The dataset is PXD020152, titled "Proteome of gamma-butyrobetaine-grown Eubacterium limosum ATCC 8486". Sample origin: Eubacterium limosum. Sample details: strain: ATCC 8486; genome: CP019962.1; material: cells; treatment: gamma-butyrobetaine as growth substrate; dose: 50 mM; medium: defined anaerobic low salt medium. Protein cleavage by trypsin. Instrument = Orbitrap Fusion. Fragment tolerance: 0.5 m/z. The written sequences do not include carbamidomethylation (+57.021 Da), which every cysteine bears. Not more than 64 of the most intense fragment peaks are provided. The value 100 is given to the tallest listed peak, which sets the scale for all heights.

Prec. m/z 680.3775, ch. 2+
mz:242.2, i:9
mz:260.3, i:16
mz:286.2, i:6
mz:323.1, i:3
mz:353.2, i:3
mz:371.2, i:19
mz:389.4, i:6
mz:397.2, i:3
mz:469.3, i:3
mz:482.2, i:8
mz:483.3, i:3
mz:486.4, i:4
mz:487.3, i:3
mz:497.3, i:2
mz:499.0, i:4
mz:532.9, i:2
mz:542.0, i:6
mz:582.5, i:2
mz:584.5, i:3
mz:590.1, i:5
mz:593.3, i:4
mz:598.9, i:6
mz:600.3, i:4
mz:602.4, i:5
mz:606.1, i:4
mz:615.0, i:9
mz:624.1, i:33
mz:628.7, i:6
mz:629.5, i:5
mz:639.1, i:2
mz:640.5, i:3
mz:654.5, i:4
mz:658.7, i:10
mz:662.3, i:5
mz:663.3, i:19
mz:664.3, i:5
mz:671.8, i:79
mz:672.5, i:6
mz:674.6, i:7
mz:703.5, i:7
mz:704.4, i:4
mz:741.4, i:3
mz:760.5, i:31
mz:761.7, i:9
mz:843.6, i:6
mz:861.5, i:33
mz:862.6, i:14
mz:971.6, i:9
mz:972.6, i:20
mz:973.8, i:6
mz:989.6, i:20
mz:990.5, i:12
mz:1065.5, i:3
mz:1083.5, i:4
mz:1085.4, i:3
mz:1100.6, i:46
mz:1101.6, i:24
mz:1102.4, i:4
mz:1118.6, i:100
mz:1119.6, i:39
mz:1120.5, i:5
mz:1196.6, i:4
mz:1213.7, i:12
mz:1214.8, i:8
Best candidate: LKEQTGTNVEIK
Reliability: 99%
Next best: none close
Calculated mass: 1358.7405 Da | Precursor error: -0.1 ppm | Matched intensity: 76% | Bonds covered: 10 of 11 | Precursor neutral mass: 1358.740 Da | Order not shown by the fragments: N8-V9
Fragment ions: 242.2 b(2), 260.3 y(2), 353.2 b(3)-H2O, 371.2 b(3), 389.4 y(3), 482.2 b(4)-NH3, 483.3 b(4)-NH3 13C, 582.5 b(5)-H2O, 584.5 y(5)-H2O, 600.3 b(5), 602.4 y(5), 615.0 y(11)-H2O++, 624.1 y(11)++, 671.8 p-H2O++, 703.5 y(6), 741.4 b(7)-NH3, 760.5 y(7), 761.7 y(7) 13C, 861.5 y(8), 862.6 y(8) 13C, 971.6 b(9), 972.6 y(9)-NH3, 973.8 y(9)-NH3 13C, 989.6 y(9), 990.5 y(9) 13C, 1100.6 b(10), 1118.6 y(10), 1119.6 y(10) 13C, 1213.7 b(11), 1214.8 b(11) 13C